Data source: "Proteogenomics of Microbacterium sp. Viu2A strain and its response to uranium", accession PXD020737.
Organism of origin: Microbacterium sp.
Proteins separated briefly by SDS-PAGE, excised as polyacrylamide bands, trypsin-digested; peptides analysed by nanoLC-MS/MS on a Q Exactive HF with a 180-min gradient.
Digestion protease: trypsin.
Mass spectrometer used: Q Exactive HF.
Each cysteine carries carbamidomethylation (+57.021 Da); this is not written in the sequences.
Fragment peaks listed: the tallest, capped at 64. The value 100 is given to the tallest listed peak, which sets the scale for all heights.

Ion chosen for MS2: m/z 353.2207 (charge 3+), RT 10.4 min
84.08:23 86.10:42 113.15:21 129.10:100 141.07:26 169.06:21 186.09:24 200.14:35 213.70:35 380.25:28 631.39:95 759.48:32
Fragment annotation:
631.39: y5
759.48: y6
380.25: y6++
186.09: b2
200.14: y3-NH3++
169.06: b2-NH3
84.08: immonium K-NH3
86.10: immonium L/I
Possible peptides: {"ANIKSQIKR": 0.90}
Formula: C45H84N16O13
Theoretical neutral mass: 1056.6404 Da
Error: -0.1 ppm
Explained intensity: 62%
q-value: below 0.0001
Precursor neutral mass: 1056.640 Da